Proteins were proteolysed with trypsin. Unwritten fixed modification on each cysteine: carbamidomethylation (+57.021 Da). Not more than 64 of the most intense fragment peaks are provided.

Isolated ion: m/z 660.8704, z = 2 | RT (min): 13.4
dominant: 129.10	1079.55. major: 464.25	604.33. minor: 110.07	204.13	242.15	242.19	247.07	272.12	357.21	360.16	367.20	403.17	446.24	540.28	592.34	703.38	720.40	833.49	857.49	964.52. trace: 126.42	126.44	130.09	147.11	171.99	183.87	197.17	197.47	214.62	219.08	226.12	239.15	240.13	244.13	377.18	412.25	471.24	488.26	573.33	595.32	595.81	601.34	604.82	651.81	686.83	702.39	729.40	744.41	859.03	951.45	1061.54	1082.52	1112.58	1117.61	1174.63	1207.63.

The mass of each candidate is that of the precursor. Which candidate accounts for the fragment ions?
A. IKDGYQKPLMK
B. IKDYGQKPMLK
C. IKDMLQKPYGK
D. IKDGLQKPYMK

C - IKDMLQKPYGK. Matched b and y ions per candidate: 9 for A, 10 for B, 20 for C and 9 for D.

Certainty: 99%
Assignments: y1 (147.11), y2 (204.13), y3 (367.20), y4 (464.25), y5 (592.34), y6 (720.40), y7 (833.49), y8 (964.52), y9 (1079.55), y9++ (540.28), y10 (1207.63), y10++ (604.33), b2 (242.19), b3 (357.21), b4 (488.26), b5 (601.34), b6 (729.40), b7 (857.49), b9 (1117.61), b10 (1174.63), y1-H2O (129.10), y1-NH3 (130.09), y4-H2O (446.24), y6-NH3 (703.38), y9-H2O (1061.54), y10-H2O++ (595.32), y10-NH3++ (595.81), int. DM-CO (219.08), int. LQ (242.15), int. KD (244.13), int. DM (247.07), int. DML (360.16)